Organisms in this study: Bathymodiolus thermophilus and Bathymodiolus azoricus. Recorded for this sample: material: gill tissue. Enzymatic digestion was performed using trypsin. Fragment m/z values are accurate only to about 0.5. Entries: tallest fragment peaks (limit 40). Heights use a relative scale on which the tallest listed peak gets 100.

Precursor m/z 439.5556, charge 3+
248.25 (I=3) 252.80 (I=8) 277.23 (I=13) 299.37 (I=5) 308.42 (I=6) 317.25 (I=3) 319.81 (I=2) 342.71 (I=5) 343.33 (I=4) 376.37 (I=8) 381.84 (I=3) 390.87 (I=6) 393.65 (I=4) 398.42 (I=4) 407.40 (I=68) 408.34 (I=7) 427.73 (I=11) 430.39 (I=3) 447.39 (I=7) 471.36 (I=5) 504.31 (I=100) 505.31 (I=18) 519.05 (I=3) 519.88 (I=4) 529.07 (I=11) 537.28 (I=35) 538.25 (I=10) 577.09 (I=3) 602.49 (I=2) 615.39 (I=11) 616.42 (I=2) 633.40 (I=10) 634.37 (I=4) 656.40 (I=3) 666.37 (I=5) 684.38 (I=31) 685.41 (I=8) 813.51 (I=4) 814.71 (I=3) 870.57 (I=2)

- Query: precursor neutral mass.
  The neutral mass is 1315.645 Da, from (m/z − 1.00728) × 3.

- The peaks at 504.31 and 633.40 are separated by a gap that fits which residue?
  Observed 129.09, residue mass 129.04, matched to glutamate (E).

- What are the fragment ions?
  248.25 (y_2); 376.37 (y_3); 447.39 (y_4); 504.31 (y_5); 252.80 (y_5++); 633.40 (y_6); 317.25 (y_6++); 390.87 (y_7++); 529.07 (y_9++); 602.49 (y_10++); 537.28 (b_4); 684.38 (b_5); 342.71 (b_5++); 813.51 (b_6); 407.40 (b_6++); 870.57 (b_7); 471.36 (b_8++); 615.39 (y_6-H2O); 666.37 (b_5-H2O); 505.31 (y_5 M+1); 538.25 (b_4 M+1); 634.37 (y_6 M+1); 685.41 (b_5 M+1)

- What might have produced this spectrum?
  IFFEFEGAQTK
ID confidence: high

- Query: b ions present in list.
  b4, b5, b6, b7 and b8.

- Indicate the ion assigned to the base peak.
  The peak at m/z 504.31 is the ion y_5, which here means the last 5 residues (GAQTK), charge 1+.

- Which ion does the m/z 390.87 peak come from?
  m/z 390.87 is y_7++: the last 7 residues (FEGAQTK), charge 2+.

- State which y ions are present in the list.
  y2, y3, y4, y5, y6, y7, y9 and y10.